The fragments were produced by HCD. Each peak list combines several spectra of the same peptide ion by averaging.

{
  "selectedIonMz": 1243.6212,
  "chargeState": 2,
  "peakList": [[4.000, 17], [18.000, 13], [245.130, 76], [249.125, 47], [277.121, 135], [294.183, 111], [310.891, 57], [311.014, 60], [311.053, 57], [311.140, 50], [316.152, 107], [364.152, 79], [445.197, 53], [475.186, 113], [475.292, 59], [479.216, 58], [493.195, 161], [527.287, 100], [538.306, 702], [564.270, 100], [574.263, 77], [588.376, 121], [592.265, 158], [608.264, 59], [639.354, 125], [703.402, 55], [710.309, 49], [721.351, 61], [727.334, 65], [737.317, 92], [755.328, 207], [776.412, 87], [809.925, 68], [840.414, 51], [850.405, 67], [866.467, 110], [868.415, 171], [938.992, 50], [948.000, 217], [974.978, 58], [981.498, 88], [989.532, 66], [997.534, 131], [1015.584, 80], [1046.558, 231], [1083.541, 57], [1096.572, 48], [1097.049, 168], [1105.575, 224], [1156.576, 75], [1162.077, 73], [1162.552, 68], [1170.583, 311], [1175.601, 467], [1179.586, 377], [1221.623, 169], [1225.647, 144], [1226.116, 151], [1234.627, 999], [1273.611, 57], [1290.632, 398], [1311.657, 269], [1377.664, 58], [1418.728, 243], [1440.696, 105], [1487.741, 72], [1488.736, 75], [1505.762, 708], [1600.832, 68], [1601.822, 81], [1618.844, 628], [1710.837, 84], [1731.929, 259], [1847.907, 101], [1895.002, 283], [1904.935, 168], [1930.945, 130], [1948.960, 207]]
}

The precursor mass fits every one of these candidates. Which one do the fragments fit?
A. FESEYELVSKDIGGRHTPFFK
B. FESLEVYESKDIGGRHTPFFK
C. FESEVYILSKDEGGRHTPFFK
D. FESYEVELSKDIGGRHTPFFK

FESEVYILSKDEGGRHTPFFK (C). Matched b and y ions by option: 18 for A, 19 for B, 33 for C and 19 for D.

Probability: 99%
Assigned peaks:
y2	294.183
y4	538.306
y5	639.354
y6	776.412
y8	989.532
y9	1046.558
y10	1175.601
y11	1290.632
y12	1418.728
y13	1505.762
y14	1618.844
y14++	809.925
y15	1731.929
y15++	866.467
y16	1895.002
y16++	948.000
y17++	997.534
y19++	1105.575
b2	277.121
b3	364.152
b4	493.195
b5	592.265
b6	755.328
b7	868.415
b8	981.498
b11	1311.657
b12	1440.696
b15	1710.837
b16	1847.907
b17	1948.960
b17++	974.978
b19++	1097.049
b20++	1170.583
y11-NH3	1273.611
y13-H2O	1487.741
y13-NH3	1488.736
y14-H2O	1600.832
y14-NH3	1601.822
y16-H2O++	938.992
y19-H2O++	1096.572
b4-H2O	475.186
b6-H2O	737.317
b7-H2O	850.405
b17-H2O	1930.945
a2	249.125
a5	564.270
a6	727.334
a7	840.414
parent-H2O++	1234.627
int(PF)	245.130
int(SEV)	316.152
int(ESEV)	445.197
int(SEVY)	479.216